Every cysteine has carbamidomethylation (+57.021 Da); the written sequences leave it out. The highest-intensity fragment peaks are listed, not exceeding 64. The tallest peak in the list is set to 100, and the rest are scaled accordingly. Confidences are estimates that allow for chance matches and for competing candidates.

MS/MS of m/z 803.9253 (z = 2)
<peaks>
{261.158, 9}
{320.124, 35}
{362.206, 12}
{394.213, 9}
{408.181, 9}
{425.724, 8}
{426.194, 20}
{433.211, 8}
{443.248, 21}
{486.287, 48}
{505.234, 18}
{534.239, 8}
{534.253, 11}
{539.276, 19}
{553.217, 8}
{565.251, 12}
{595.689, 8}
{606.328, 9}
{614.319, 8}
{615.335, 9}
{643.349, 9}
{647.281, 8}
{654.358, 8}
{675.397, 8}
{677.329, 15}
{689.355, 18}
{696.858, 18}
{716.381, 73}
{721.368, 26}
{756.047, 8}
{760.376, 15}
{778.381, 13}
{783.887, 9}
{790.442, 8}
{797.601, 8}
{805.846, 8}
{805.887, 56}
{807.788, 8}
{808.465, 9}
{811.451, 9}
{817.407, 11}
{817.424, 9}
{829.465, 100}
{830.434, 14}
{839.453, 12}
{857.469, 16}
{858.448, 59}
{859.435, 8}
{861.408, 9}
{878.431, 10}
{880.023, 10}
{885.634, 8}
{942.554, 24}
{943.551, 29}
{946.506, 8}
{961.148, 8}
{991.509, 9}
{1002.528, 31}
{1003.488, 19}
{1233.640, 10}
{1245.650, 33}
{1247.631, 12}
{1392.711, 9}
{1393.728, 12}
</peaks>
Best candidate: TIFGDMLLTEPLEK (99%)
PTMs: none
Elemental formula: C73H119N15O23S
Mass error: +2.3 ppm
Share of listed intensity explained: 39%
Bonds covered: 8 of 13
Source protein: 1-phosphatidylinositol 4,5-bisphosphate phosphodiesterase beta-2 (PLCB2, Q00722)
Residues: 426-439
Protein's organism: Homo sapiens
Observed mass: 1605.836 Da
Annotation: 486.287 is y4 | 615.335 is y5 | 716.381 is y6 | 829.465 is y7 | 942.554 is y8 | 1245.650 is y11 | 1392.711 is y12 | 696.858 is y12++ | 362.206 is b3 | 534.253 is b5 | 778.381 is b7 | 811.451 is y7-H2O | 614.319 is y11-H2O++ | 647.281 is b6-H2O | 760.376 is b7-H2O | 320.124 is FGD internal | 433.211 is IFGD internal
Another precursor seems to contribute: TLLDYWQALENSR/2 at m/z 804.90, with 443.248 is b4 | 505.234 is y4 | 689.355 is y6 | 1003.488 is y8

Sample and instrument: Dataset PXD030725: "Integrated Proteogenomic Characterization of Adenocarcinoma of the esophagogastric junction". The biological material was derived from Homo sapiens. Experimental condition: material: esophagogastric junction tissue. Protease used: trypsin. Source instrument: autoflex.